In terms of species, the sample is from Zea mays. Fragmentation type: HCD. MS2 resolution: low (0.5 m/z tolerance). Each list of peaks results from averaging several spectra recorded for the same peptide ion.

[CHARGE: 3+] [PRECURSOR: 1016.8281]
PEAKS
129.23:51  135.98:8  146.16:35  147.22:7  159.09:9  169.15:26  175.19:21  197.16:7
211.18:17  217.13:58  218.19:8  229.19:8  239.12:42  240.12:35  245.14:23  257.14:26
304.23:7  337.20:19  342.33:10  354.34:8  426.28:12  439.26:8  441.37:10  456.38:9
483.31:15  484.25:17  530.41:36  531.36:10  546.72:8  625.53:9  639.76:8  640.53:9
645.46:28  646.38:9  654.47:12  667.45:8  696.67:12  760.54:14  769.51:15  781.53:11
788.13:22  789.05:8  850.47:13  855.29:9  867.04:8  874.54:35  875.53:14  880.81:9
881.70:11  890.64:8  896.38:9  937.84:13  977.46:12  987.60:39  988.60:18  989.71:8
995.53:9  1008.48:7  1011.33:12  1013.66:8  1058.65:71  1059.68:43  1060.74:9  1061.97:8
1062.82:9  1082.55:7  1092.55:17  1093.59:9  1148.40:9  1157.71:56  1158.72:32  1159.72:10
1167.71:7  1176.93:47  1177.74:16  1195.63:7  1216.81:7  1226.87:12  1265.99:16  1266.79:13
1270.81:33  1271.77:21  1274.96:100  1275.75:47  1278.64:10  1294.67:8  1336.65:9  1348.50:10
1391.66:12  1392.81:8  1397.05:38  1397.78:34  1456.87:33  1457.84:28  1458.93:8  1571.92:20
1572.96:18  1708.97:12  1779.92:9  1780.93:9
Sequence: QQPFPVGGDLDDAHDWLVALNDDLLER, high, 99%
Calculated mass: 3047.4625 Da
Cleavages seen: 19 of 26
Assigned peaks: 175.19 [y1]; 304.23 [y2]; 530.41 [y4]; 645.46 [y5]; 760.54 [y6]; 874.54 [y7]; 987.60 [y8]; 1058.65 [y9]; 1157.71 [y10]; 1270.81 [y11]; 1456.87 [y12]; 1571.92 [y13]; 1708.97 [y14]; 855.29 [y14²⁺]; 1779.92 [y15]; 890.64 [y15²⁺]; 1148.40 [y20²⁺]; 1176.93 [y21²⁺]; 1274.96 [y23²⁺]; 850.47 [y23³⁺]; 1348.50 [y24²⁺]; 1397.05 [y25²⁺]; 257.14 [b2]; 129.23 [b2²⁺]; 354.34 [b3]; 1167.71 [y21-H2O²⁺]; 239.12 [b2-H2O]; 337.20 [b3-NH3]; 483.31 [b4-H2O]; 484.25 [b4-NH3]; 788.13 [b15-H2O²⁺]; 229.19 [a2]; 881.70 [y15-H2O²⁺ or b16-NH3²⁺]; 159.09 [imm W]; 531.36 [y4 13C]; 646.38 [y5 13C]; 875.53 [y7 13C]; 988.60 [y8 13C]; 1059.68 [y9 13C]; 1158.72 [y10 13C]; 1271.77 [y11 13C]; 1457.84 [y12 13C]; 1572.96 [y13 13C]; 1780.93 [y15 13C]